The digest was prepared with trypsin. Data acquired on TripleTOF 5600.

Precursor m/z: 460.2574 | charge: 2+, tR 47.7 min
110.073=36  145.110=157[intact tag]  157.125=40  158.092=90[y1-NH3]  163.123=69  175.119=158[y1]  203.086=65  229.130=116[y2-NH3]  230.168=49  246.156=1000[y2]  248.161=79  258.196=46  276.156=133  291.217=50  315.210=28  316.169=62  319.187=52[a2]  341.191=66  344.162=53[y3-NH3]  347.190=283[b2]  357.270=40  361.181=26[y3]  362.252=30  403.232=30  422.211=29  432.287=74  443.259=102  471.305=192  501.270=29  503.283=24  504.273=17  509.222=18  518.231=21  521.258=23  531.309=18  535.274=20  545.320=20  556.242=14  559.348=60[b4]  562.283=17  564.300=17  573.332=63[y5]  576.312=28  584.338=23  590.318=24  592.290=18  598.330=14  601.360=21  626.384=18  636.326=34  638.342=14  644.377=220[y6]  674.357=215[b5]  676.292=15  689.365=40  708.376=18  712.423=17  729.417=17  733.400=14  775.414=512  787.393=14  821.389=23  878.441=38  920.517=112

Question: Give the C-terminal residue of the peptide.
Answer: R, that is, arginine.

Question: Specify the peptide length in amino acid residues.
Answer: The peptide has 7 residues.

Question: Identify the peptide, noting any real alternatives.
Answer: [iTRAQ4plex]-MAIVDAR - 90%

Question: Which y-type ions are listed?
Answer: y1, y2, y3, y5 and y6.

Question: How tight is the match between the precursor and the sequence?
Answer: The calculated value is m/z 460.2612, and the resulting error is -8.3 ppm.

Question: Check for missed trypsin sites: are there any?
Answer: None present.